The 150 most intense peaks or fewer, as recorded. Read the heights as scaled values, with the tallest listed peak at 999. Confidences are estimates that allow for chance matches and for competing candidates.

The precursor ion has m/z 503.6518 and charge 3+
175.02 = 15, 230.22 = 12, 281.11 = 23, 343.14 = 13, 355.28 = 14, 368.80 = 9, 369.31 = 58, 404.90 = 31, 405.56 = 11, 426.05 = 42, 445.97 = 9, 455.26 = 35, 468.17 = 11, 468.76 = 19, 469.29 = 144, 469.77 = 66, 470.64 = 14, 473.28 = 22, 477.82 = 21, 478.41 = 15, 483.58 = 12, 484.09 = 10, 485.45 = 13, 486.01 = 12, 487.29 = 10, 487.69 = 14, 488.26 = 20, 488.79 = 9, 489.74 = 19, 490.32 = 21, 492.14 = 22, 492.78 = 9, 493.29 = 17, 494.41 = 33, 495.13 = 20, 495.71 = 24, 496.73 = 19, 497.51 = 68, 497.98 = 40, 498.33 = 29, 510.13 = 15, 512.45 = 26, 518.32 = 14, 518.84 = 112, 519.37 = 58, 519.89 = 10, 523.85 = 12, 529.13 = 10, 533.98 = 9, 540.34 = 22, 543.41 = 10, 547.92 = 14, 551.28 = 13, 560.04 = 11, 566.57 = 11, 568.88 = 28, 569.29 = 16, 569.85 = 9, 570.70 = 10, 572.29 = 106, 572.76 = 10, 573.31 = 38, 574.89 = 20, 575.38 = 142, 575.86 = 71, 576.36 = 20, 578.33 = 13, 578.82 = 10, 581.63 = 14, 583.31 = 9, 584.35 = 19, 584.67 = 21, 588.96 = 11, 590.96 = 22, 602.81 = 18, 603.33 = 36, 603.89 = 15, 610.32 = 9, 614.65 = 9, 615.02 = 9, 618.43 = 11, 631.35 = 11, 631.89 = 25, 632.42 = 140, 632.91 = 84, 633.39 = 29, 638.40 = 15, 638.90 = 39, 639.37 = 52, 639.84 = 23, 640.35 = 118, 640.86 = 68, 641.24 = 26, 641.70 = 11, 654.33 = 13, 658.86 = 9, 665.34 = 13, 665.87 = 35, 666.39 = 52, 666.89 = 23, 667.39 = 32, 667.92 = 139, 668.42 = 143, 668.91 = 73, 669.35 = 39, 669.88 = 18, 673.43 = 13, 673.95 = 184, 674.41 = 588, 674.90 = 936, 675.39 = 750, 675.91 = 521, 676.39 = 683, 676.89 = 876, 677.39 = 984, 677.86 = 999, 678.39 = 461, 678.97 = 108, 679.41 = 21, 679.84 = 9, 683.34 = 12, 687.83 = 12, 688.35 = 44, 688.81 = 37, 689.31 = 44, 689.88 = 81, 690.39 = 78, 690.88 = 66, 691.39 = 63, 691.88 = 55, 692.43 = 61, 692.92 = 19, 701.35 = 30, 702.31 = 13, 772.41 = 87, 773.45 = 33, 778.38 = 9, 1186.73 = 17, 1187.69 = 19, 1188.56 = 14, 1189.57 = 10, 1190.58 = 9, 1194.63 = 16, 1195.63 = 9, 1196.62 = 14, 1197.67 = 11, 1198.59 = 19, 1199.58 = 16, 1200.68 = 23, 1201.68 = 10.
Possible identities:
- (tmtpro)-K(tmtpro)AEVINAR: 90%
Modifications: a TMTpro tag on the N-terminus and a TMTpro tag on K1
Monoisotopic mass: 1507.9332 Da
Matched intensity: 9%
Backbone bonds with an ion: 7 of 7
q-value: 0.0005
Order taken from the database: none
Peak identities: 469.29 [b3^2] | 473.28 [y4] | 518.84 [b4^2] | 572.29 [y5] | 575.38 [b5^2] | 632.42 [b6^2] | 668.42 [b7^2] | 701.35 [y6] | 702.31 [y6 iso1] | 772.41 [y7] | 773.45 [y7 iso1]

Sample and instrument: Sample source (organism): Macaca mulatta. Experimental condition: run type: fraction series; material: seminal fluid; mixed conditions: pre-THC, moderate THC, heavy THC and post-discontinuation samples plus pooled reference. Digested with trypsin. Instrument = Orbitrap Fusion. Expect fragment mass errors of up to 0.5 m/z.